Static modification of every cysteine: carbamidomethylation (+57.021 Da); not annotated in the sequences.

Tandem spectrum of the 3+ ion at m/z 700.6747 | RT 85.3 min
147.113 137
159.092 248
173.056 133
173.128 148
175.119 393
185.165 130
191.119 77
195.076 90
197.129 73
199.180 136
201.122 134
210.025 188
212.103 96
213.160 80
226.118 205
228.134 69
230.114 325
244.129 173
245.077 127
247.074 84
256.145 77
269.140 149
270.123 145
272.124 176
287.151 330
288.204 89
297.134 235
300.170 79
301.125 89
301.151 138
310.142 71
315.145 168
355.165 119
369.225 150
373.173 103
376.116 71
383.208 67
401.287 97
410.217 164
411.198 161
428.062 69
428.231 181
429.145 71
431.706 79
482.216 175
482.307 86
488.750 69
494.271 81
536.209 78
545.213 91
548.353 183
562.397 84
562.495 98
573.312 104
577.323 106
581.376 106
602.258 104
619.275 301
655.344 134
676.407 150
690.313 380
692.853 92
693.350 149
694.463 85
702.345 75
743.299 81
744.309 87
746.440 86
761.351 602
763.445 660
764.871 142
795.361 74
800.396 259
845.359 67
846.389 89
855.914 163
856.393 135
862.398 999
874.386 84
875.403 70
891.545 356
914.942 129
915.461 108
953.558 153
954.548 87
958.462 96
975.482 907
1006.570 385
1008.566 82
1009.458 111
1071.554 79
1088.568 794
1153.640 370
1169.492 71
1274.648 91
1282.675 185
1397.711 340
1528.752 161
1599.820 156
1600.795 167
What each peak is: 175.119 (y1 +R); 288.204 (y2 +L); 401.287 (y3 +L); 548.353 (y4 +F); 676.407 (y5 +Q); 763.445 (y6 +S); 891.545 (y7 +K); 1006.570 (y8 +D); 1153.640 (y9 +F); 577.323 (y9++); 1282.675 (y10 +E); 1397.711 (y11 +D); 1528.752 (y12 +M); 764.871 (y12++); 800.396 (y13++ +A); 914.942 (y15++ +TQ); 173.056 (b2 +DG); 272.124 (b3 +V); 373.173 (b4 +T); 855.914 (y14-NH3++); 355.165 (b4-H2O); 244.129 (a3); 301.151 (TQA internal); 376.116 (MDE internal)
Assignment: DGVTQAMDEFDKSQFLLR (confidence 0.99)
Formula: C91H142N24O31S
Error: +1.4 ppm
Intensity explained: 29%
Bonds covered: 16 of 17
Observed mass: 2099.002 Da

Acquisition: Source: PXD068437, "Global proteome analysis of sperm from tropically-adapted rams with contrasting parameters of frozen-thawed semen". The sample under study is from Ovis aries. Label-free shotgun proteomics of sperm from tropically adapted hair rams classified as high or low semen freezability based on the loss of post-thaw motility. Each ram contributed two pooled sperm samples, from odd- and even-numbered collection days, each run in technical duplicate. The aim was to find proteins linked to sperm cryotolerance. Experimental condition: strain: hair sheep. Digestion enzyme: trypsin. Recorded on Q Exactive Plus.